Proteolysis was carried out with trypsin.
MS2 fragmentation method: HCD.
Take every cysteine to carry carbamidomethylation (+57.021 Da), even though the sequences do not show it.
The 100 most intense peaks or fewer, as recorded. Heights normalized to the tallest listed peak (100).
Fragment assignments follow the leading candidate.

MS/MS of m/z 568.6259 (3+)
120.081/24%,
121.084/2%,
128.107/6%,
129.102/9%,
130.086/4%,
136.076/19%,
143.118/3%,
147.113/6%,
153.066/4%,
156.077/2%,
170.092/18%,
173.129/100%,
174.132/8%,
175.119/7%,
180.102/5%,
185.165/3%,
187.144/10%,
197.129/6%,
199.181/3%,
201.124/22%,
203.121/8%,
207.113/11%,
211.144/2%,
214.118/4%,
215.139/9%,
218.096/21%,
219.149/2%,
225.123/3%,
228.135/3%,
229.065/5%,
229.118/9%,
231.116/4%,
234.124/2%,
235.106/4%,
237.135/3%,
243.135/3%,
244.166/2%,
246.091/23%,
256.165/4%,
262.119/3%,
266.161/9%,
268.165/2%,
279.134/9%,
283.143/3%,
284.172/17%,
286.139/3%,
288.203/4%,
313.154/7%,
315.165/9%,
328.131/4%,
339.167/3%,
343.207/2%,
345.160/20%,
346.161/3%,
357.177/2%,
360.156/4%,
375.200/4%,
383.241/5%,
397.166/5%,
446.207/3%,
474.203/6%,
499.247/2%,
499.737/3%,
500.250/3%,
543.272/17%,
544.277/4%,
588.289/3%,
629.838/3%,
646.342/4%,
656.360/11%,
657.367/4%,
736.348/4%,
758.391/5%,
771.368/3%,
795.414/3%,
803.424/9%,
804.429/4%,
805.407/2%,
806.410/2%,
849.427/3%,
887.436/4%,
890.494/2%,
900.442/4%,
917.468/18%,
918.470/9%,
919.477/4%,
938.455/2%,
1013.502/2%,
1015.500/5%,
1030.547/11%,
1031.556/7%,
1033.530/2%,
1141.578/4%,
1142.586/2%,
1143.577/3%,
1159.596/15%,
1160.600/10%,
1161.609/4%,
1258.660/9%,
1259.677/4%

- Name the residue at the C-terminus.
  K (lysine).

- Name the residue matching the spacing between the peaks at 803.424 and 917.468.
  The difference is 114.044, which corresponds to asparagine (N), residue mass 114.043.

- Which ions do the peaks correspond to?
  * 147.113 = y1
* 284.172 = y2
* 383.241 = y3
* 543.272 = y4
* 656.360 = y5
* 803.424 = y6
* 917.468 = y7
* 1030.547 = y8
* 1159.596 = y9
* 1258.660 = y10
* 629.838 = y10(2+)
* 201.124 = b2
* 315.165 = b3
* 446.207 = b4
* 129.102 = y1-H2O
* 130.086 = y1-NH3
* 266.161 = y2-H2O
* 900.442 = y7-NH3
* 1141.578 = y9-H2O
* 173.129 = a2
* 203.121 = internal MV-CO
* 214.118 = internal VN
* 215.139 = internal EI-CO
* 218.096 = internal NM-CO
* 225.123 = internal EI-H2O
* 228.135 = internal IN
* 229.118 = internal VE
* 231.116 = internal MV
* 234.124 = internal NF-CO
* 237.135 = internal VH
* 243.135 = internal EI
* 246.091 = internal NM
* 262.119 = internal NF
* 339.167 = internal EIN-H2O
* 345.160 = internal VNM
* 357.177 = internal EIN
* 397.166 = internal CVH
* 474.203 = internal NMVE
* 120.081 = immonium F
* 121.084 = immonium F 13C
* 174.132 = a2 13C
* 346.161 = internal VNM 13C
* 544.277 = y4 13C
* 657.367 = y5 13C
* 804.429 = y6 13C
* 918.470 = y7 13C
* 919.477 = y7 13C2
* 1031.556 = y8 13C
* 1142.586 = y9-H2O 13C
* 1160.600 = y9 13C
* 1161.609 = y9 13C2

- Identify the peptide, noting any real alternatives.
  TVNMVEINFLCVHK
Probability correct: 0.99

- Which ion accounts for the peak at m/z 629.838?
  For m/z 629.838, the assignment is y10(2+): the last 10 residues (VEINFLCVHK), charge 2+.